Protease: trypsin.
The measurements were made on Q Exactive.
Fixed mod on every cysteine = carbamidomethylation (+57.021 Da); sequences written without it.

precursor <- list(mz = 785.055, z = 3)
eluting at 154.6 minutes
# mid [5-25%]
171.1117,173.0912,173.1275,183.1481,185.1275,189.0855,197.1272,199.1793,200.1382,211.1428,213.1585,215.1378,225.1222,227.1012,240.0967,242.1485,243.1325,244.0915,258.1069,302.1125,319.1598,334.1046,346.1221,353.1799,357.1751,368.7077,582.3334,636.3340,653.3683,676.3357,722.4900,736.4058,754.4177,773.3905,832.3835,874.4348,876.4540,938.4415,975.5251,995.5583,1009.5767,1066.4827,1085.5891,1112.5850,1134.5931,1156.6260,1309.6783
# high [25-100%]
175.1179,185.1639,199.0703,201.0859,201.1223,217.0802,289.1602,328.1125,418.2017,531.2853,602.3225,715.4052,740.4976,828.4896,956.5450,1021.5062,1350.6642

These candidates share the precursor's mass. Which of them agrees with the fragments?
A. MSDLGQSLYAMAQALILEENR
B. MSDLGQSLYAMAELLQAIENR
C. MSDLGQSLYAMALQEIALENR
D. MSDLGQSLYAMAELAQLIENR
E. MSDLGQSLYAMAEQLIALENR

E: MSDLGQSLYAMAEQLIALENR. b and y ion matches: 8 for A, 11 for B, 11 for C, 10 for D and 13 for E.

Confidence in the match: 99%
Matched peaks:
ion	m/z
y1	175.1179
y2	289.1602
b3	334.1046
internal LEN	357.1751
y3	418.2017
y4	531.2853
y5	602.3225
y6	715.4052
y7	828.4896
b8	832.3835
y8	956.5450
b10	1066.4827
y9	1085.5891
y10	1156.6260